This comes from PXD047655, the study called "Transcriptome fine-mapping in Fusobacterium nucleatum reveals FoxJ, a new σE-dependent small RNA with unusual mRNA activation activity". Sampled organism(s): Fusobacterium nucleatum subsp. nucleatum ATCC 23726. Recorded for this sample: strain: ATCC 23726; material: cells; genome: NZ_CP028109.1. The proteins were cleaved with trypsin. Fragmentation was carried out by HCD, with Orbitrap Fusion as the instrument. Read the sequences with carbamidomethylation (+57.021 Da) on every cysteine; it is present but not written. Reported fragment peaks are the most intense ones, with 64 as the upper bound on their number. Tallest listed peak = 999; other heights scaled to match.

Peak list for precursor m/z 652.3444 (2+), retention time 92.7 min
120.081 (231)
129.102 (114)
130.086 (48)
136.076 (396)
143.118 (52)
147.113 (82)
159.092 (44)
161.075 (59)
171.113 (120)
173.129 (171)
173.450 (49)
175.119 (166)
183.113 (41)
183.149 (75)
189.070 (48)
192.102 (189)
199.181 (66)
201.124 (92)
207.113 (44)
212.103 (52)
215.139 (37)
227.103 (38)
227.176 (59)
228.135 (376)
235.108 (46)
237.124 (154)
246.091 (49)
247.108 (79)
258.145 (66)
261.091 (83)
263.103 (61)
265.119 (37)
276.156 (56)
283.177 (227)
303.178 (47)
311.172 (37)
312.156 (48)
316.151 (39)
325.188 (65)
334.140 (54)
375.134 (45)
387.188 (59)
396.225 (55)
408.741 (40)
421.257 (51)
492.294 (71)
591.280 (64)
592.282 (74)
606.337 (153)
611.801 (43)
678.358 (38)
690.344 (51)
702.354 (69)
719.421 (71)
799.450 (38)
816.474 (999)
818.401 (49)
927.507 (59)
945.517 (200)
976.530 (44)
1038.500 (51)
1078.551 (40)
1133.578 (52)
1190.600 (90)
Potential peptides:
1) LGGMEPINAFVR: 0.99
PTMs: none; Explained intensity: 51%; Backbone bonds with an ion: 10 of 11; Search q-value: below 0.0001; From protein: DNA-binding transcriptional regulator NtrC (HMPREF0397_1031, D5RCU6); Neutral mass: 1302.674 Da; Residues whose order the peaks leave open: F10-V11
Labelled peaks:
120.081 (231) (immonium F)
129.102 (114) (?)
130.086 (48) (?)
136.076 (396) (?)
143.118 (52) (a2)
147.113 (82) (?)
159.092 (44) (?)
161.075 (59) (int(GM-28))
171.113 (120) (b2)
173.129 (171) (?)
173.450 (49) (?)
175.119 (166) (y1)
183.113 (41) (?)
183.149 (75) (?)
189.070 (48) (int(GM))
192.102 (189) (?)
199.181 (66) (?)
201.124 (92) (?)
207.113 (44) (?)
212.103 (52) (?)
215.139 (37) (?)
227.103 (38) (int(EP))
227.176 (59) (?)
228.135 (376) (b3)
235.108 (46) (?)
237.124 (154) (?)
246.091 (49) (int(GGM))
247.108 (79) (?)
258.145 (66) (?)
261.091 (83) (int(ME))
263.103 (61) (?)
265.119 (37) (?)
276.156 (56) (?)
283.177 (227) (?)
303.178 (47) (?)
311.172 (37) (?)
312.156 (48) (?)
316.151 (39) (?)
325.188 (65) (int(PIN))
334.140 (54) (?)
375.134 (45) (int(GGME))
387.188 (59) (?)
396.225 (55) (int(PINA))
408.741 (40) (y7^2)
421.257 (51) (y3)
492.294 (71) (y4)
591.280 (64) (?)
592.282 (74) (?)
606.337 (153) (y5)
611.801 (43) (?)
678.358 (38) (?)
690.344 (51) (?)
702.354 (69) (?)
719.421 (71) (y6)
799.450 (38) (y7-17)
816.474 (999) (y7)
818.401 (49) (?)
927.507 (59) (y8-18)
945.517 (200) (y8)
976.530 (44) (?)
1038.500 (51) (?)
1078.551 (40) (?)
1133.578 (52) (y10)
1190.600 (90) (y11)